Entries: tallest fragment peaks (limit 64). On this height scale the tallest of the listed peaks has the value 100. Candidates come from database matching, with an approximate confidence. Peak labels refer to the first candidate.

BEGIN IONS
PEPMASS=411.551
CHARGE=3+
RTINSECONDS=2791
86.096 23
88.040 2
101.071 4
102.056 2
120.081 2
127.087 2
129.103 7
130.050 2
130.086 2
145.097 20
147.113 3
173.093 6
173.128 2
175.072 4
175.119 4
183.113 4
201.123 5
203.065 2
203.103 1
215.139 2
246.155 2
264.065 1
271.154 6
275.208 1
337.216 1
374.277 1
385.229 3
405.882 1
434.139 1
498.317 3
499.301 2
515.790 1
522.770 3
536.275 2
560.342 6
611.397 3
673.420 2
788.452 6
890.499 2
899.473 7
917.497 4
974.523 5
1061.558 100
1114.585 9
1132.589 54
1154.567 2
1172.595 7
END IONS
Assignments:
147.113,y1
275.208,y2
374.277,y3
560.342,y5
673.420,y6
337.216,y6^2+
788.452,y7
917.497,y8
515.790,y9^2+
203.065,b2
129.103,y1-18
130.086,y1-17
899.473,y8-18
88.040,a1
175.072,a2
405.882,prec-17^3+
86.096,immonium L/I
102.056,immonium E
Interpretation: DSIEDLGEVKK [0.99]
Mods: none
Theoretical neutral mass: 1231.6296 Da
Intensity explained: 22%
Cleavages seen: 8 of 10
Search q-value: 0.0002
Organism: Homo sapiens

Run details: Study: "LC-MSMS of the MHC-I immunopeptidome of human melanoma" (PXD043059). The sample comes from Homo sapiens. Experimental condition: extract: MHC class I immunoprecipitated peptides. Prep note: protease digestion skipped. The measurements were made on orbitrap.